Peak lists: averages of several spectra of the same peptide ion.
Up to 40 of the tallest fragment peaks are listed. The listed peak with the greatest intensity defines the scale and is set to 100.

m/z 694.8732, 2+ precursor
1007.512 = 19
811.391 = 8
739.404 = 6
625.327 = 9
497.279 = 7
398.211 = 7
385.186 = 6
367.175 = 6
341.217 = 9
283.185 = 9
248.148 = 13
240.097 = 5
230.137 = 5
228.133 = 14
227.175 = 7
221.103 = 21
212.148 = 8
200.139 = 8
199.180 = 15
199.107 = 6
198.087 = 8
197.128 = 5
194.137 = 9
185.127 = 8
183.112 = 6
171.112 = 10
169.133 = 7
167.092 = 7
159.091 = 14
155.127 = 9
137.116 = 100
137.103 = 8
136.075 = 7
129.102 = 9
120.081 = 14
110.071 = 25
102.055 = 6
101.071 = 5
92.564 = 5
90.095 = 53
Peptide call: EK[Label:13C(6)15N(2)]PTWLEVDAGK[Label:13C(6)15N(2)] 99%
PTMs: a heavy SILAC label on K2 and a heavy SILAC label on K12 | Calculated mass: 1387.7318 Da | Share of listed intensity explained: 37% | Source protein: Small ribosomal subunit protein uS4 (rpsD, P0A7V8) | Species: Escherichia coli
Peak assignments:
1007.512 = 19 <none>
811.391 = 8 <none>
739.404 = 6 <y7>
625.327 = 9 <none>
497.279 = 7 <y5>
398.211 = 7 <y4>
385.186 = 6 <none>
367.175 = 6 <none>
341.217 = 9 <none>
283.185 = 9 <y3>
248.148 = 13 <b2-H2O>
240.097 = 5 <none>
230.137 = 5 <none>
228.133 = 14 <none>
227.175 = 7 <none>
221.103 = 21 <none>
212.148 = 8 <y2>
200.139 = 8 <none>
199.180 = 15 <none>
199.107 = 6 <none>
198.087 = 8 <none>
197.128 = 5 <none>
194.137 = 9 <y2-H2O>
185.127 = 8 <none>
183.112 = 6 <none>
171.112 = 10 <none>
169.133 = 7 <none>
167.092 = 7 <none>
159.091 = 14 <imm W>
155.127 = 9 <y1>
137.116 = 100 <y1-H2O>
137.103 = 8 <none>
136.075 = 7 <none>
129.102 = 9 <none>
120.081 = 14 <none>
110.071 = 25 <none>
102.055 = 6 <a1>
101.071 = 5 <none>
92.564 = 5 <none>
90.095 = 53 <none>

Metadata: The sample under study is from Escherichia coli. Tandem mass spectra were obtained by HCD.